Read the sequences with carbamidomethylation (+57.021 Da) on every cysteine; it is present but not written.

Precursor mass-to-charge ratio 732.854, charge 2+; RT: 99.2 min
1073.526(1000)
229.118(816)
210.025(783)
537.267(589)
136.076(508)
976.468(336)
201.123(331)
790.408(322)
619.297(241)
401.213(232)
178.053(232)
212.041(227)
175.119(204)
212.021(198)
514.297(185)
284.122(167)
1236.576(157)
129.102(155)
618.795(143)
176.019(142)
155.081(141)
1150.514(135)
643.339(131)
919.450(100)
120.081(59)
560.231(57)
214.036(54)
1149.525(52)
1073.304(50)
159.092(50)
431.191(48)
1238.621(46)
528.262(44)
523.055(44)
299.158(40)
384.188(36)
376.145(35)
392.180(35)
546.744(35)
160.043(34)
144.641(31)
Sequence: VEYPGEFELPER
Match confidence: 0.99
Lower-ranked matches: none found
Modifications: none; Formula: C67H97N15O22; Theoretical neutral mass: 1463.6933 Da; Matched intensity: 69%; Bond coverage: 9 of 11; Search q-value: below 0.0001; Measured neutral mass: 1463.693 Da
Annotation:
1073.526 → y(9)
229.118 → b(2)
537.267 → y(9)++
136.076 → immonium Y
976.468 → y(8)
201.123 → a(2)
790.408 → y(6)
401.213 → y(3)
175.119 → y(1)
514.297 → y(4)
284.122 → PGE internal
1236.576 → y(10)
618.795 → y(10)++
155.081 → PG internal
643.339 → y(5)
919.450 → y(7)
120.081 → immonium F
560.231 → PGEFE internal
431.191 → PGEF internal
528.262 → y(9)-H2O++
384.188 → y(3)-NH3
392.180 → b(3)

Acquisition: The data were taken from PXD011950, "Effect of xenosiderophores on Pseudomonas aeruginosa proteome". The analysed material came from Pseudomonas aeruginosa PAO1. Sample conditions: strain: PAO1; material: cell lysate; medium: iron-starvation medium. Proteolytic enzyme: trypsin. Instrument = Q Exactive.